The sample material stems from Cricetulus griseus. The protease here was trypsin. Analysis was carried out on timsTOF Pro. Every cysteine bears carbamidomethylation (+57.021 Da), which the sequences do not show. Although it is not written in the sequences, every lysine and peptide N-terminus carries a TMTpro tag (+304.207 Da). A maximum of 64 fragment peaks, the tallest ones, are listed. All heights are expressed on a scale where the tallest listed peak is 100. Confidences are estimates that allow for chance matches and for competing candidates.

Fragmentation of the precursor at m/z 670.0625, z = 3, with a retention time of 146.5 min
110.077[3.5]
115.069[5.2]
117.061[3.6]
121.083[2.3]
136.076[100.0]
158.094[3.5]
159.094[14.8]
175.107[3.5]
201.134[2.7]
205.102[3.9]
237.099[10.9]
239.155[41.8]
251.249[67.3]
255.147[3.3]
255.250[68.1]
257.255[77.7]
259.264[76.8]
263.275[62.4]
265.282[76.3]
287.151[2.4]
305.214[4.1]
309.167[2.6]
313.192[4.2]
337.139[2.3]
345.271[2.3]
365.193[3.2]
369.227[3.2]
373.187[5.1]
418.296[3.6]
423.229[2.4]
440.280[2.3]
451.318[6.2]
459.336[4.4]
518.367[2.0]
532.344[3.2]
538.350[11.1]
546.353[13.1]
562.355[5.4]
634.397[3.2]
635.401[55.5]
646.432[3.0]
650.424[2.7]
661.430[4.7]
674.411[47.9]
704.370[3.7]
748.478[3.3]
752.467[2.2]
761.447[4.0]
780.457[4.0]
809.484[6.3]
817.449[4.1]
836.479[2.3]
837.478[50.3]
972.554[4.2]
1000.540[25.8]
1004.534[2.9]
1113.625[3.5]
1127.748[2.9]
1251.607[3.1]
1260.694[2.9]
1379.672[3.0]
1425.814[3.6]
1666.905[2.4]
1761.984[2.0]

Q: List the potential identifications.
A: LQQYYLFIPSK (secure, 99%)

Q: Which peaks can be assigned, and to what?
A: 451.318 is y1 | 538.350 is y2 | 635.401 is y3 | 748.478 is y4 | 418.296 is b1 | 546.353 is b2 | 674.411 is b3 | 837.478 is b4 | 1000.540 is b5 | 1113.625 is b6 | 1260.694 is b7 | 518.367 is a2 | 809.484 is a4 | 136.076 is Imm-Y | 305.214 is cleaved tag

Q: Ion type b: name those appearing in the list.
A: b1, b2, b3, b4, b5, b6 and b7.

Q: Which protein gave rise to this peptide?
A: Probable ATP-dependent RNA helicase DDX47 (I79_007653, G3HB38), residues 369 to 379; it is shared, with other genes numbering 1.

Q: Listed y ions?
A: y1, y2, y3 and y4.

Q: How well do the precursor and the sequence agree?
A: By calculation the m/z is 670.0636, which means an error of -1.7 ppm.